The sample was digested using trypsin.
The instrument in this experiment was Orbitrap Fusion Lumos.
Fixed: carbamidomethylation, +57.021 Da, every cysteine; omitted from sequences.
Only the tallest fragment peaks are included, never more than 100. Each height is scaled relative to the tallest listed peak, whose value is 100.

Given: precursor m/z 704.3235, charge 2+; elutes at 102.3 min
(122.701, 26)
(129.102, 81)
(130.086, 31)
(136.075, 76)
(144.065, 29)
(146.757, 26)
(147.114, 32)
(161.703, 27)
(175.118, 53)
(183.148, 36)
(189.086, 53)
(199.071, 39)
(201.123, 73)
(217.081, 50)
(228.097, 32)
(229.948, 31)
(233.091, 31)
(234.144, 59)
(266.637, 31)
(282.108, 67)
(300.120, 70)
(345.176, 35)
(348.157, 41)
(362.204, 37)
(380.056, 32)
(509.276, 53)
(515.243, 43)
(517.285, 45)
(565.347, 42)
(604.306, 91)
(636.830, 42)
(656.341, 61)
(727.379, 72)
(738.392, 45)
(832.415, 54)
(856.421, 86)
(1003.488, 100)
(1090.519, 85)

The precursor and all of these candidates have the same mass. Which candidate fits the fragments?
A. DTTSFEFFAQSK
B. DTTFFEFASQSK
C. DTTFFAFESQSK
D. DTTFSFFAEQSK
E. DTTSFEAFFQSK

Choose E, DTTSFEAFFQSK.

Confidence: very high, 99%
Marked peaks:
y(1) 147.114
y(2) 234.144
y(3) 362.204
y(4) 509.276
y(5) 656.341
y(6) 727.379
y(7) 856.421
y(8) 1003.488
y(9) 1090.519
b(2) 217.081
y(1)-H2O 129.102
y(1)-NH3 130.086
y(3)-NH3 345.176
b(2)-H2O 199.071
b(3)-H2O 300.120
a(2) 189.086
int. FEA 348.157